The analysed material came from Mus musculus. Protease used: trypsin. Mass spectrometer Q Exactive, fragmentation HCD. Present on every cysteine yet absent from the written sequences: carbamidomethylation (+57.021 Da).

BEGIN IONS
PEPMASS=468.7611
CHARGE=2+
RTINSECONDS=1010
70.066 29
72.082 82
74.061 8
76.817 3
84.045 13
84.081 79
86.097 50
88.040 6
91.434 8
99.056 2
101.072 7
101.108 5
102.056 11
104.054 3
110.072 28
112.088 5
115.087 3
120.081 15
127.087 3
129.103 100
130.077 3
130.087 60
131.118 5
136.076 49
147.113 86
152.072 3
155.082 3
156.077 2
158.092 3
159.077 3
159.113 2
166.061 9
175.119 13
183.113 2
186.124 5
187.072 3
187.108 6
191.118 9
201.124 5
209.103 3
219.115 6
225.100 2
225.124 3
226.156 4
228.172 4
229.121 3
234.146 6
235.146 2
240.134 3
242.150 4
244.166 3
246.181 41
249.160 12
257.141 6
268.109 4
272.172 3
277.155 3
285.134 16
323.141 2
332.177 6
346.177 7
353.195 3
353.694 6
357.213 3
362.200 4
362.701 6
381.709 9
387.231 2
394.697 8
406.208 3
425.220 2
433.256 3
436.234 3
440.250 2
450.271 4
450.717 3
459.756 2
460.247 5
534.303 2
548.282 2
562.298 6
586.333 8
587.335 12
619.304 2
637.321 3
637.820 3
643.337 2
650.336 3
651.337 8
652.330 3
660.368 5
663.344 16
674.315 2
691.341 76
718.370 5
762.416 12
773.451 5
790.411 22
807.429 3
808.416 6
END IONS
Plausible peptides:
* YLREEVK, 0.99
Mods: none
Matched intensity: 68%
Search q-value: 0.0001
From protein: La-related protein 4 (Larp4, Q8BWW4)
Organism: Mus musculus
Precursor neutral mass: 935.508 Da
Marked peaks: y1-H2O+ = 129.103; y1+ = 147.113; immonium V = 72.082; immonium K-NH3 = 84.081; b5+ = 691.341; y1-NH3+ = 130.087; immonium L/I = 86.097; immonium Y = 136.076; y2+ = 246.181; b6+ = 790.411; a5+ = 663.344; immonium E-H2O = 84.045; a2+ = 249.160; a6+ = 762.416; immonium E = 102.056; b5++ = 346.177; b4+ = 562.298; y6+ = 773.451; EV-CO internal = 201.124; y5+ = 660.368; immonium K = 101.108; p-NH3++ = 460.247; immonium R-NH3 = 112.088; y2-H2O+ = 228.172; b3+ = 433.256; b2+ = 277.155; EV internal = 229.121; y3-H2O+ = 357.213; a4+ = 534.303; y5-NH3+ = 643.337; p-H2O++ = 459.756; y6++ = 387.231; b5-NH3+ = 674.315